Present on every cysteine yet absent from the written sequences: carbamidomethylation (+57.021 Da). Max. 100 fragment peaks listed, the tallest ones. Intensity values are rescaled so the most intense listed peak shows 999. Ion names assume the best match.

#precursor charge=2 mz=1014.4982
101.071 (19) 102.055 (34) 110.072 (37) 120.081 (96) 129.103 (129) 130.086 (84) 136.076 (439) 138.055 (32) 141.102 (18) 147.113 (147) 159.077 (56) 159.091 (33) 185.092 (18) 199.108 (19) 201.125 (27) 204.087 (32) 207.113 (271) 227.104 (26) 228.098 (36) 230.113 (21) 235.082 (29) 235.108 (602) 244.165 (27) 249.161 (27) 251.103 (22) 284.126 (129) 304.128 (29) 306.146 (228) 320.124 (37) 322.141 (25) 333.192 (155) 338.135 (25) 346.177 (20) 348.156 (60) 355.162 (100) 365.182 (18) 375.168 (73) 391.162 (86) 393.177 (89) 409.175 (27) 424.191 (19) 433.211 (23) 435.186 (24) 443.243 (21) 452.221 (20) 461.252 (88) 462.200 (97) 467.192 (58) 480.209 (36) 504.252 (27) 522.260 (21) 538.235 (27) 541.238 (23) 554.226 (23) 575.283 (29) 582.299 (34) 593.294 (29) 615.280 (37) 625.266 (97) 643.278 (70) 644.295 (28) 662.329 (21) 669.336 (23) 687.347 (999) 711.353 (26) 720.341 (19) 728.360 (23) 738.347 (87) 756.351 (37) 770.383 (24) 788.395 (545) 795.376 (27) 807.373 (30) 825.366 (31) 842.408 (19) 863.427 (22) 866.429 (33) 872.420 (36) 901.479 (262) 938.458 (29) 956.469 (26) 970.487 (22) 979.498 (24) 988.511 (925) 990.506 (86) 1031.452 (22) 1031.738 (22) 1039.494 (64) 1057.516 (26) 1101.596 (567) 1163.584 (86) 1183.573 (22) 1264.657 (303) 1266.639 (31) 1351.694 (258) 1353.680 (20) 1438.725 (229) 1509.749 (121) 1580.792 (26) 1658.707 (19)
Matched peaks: imm. Q at 101.07 | imm. E at 102.06 | y1-H2O at 129.10 | y1-NH3 at 130.09 | imm. Y at 136.08 | y1 at 147.11 | internal AS at 159.08 | imm. W at 159.09 | internal TP at 199.11 | internal LS at 201.13 | internal YA-CO at 207.11 | internal PE at 227.10 | internal AAS at 230.11 | internal YA at 235.11 | internal SY at 251.10 | internal YAA at 306.15 | internal SSY-H2O at 320.12 | y2 at 333.19 | internal SSY at 338.14 | internal PEQ at 355.16 | internal YAAS at 393.18 | internal ASSY at 409.18 | y3-H2O at 443.24 | y3 at 461.25 | internal PEQW at 541.24 | b12-H2O^2 at 662.33 | y5-H2O at 669.34 | y5 at 687.35 | b13-NH3^2 at 711.35 | y6-H2O at 770.38 | y6 at 788.40 | y15-H2O^2 at 863.43 | y7 at 901.48 | y8 at 988.51 | y9 at 1101.60 | y10 at 1264.66 | y11 at 1351.69 | b13 at 1438.73 | y13 at 1509.75 | y14 at 1580.79
First choice: [Acetyl]-NKYAASSYLSLTPEQWK
Reliability: likely
Alternatives: NK[Acetyl]YAASSYLSLTPEQWK - unlikely
The fragments leave the site open.

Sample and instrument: Organism of origin: Homo sapiens. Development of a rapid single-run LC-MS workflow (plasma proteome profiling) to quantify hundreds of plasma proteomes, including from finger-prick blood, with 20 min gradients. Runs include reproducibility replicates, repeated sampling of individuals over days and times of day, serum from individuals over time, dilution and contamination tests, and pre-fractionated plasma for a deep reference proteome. Fragment ions were generated by HCD.